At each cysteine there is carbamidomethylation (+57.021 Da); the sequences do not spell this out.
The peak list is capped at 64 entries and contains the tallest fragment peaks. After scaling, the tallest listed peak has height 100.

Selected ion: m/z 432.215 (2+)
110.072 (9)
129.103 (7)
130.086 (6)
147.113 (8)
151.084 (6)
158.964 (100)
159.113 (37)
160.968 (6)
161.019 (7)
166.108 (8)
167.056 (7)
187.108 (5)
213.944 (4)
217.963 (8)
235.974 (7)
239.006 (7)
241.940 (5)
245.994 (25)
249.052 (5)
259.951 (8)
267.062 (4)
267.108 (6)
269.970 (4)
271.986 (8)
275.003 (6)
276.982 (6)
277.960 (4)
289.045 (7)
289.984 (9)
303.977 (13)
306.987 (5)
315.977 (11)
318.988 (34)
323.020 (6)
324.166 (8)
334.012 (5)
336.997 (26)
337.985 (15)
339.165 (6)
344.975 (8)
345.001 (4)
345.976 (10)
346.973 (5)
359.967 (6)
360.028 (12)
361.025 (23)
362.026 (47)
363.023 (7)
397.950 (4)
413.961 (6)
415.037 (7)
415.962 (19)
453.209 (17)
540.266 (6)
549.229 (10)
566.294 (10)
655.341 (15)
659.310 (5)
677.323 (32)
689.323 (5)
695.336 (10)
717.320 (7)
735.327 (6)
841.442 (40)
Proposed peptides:
#1 SVHELEK with a sodium ion in place of a proton (+21.982 Da) (unlocalised) (confidence 90%)
Species: Mus musculus
Annotated peaks: 110.072 (imm H), 129.103 (y1-18), 130.086 (y1-17), 147.113 (y1), 159.113 (a2), 187.108 (b2), 324.166 (b3), 339.165 (y5(2+)), 453.209 (b4), 540.266 (y4), 566.294 (b5), 659.310 (y5-18), 677.323 (y5), 689.323 (a6), 717.320 (b6)

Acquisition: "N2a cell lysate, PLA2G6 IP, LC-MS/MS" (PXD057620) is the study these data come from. The sample was obtained from Mus musculus. Conditions of this sample: strain: N2a; material: cell lysate; treatment: IgG control pull-down; medium: DMEM with 10% fetal bovine serum; extract: co-immunoprecipitation, in-gel trypsin digest. Cleavage enzyme: trypsin. Run on Q Exactive, fragmented with HCD.